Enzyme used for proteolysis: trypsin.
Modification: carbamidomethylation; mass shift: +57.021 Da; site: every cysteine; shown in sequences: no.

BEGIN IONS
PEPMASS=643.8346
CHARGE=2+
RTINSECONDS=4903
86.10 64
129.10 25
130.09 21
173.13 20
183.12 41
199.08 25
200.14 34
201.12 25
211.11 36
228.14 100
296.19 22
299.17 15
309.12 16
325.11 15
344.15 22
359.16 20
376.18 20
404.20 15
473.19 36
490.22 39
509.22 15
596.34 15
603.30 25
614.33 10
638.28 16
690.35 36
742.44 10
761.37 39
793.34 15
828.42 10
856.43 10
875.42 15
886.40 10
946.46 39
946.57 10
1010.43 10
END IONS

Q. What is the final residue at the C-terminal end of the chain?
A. K = lysine.

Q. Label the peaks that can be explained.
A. 200.14: a2, 201.12: int(SL), 211.11: b2-17, 228.14: b2, 299.17: int(NIA), 359.16: y3-17, 376.18: y3, 473.19: y4-17, 490.22: y4, 603.30: y5, 690.35: y6, 761.37: y7, 875.42: y8, 946.46: y9

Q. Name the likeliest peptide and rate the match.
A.
- LNIANASLNNDK [very strong]

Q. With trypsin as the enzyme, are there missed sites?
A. Missed sites: 0.

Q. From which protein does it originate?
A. Autotransporter domain-containing protein (BCM300_00631, A0A238GV03, Helicobacter pylori), residues 1018 to 1029 (not unique: other genes encoding it, 4).

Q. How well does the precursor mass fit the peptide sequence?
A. From the calculated m/z, 643.8386, an error of -6.2 ppm follows.

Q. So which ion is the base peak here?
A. The signal at m/z 228.14 is annotated b2: the first 2 residues (LN), charge 1+.